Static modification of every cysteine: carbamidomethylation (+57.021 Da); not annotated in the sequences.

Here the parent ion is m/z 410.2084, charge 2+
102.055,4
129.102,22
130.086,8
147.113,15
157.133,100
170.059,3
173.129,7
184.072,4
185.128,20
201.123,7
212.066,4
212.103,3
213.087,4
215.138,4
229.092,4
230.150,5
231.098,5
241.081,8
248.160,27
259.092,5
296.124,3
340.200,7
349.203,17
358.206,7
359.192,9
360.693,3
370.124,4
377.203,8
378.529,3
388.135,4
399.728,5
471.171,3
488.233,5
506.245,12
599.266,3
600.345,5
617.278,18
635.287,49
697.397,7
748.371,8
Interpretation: ALEEETK [very strong]
Formula: C34H58N8O15
Theoretical neutral mass: 818.4022 Da
Share of listed intensity explained: 77%
Organism: Homo sapiens
Neutral mass: 818.402 Da
Interpreted peaks: 102.055 is immonium E, 129.102 is y_1-H2O, 130.086 is y_1-NH3, 147.113 is y_1, 157.133 is a_2, 185.128 is b_2, 213.087 is ET-H2O internal, 230.150 is y_2-H2O, 231.098 is ET internal, 241.081 is EE-H2O internal, 248.160 is y_2, 259.092 is EE internal, 359.192 is y_3-H2O, 370.124 is EEE-H2O internal, 377.203 is y_3, 388.135 is EEE internal, 488.233 is y_4-H2O, 506.245 is y_4, 617.278 is y_5-H2O, 635.287 is y_5, 748.371 is y_6

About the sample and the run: The material is from Homo sapiens. Sample details: strain: HEK293T; material: cell lysate; extract: anti-FLAG immunoprecipitate, 3×FLAG peptide eluate; time: 48 h after transfection. Proteins were digested with trypsin. Instrument: Q Exactive HF (fragmentation by HCD).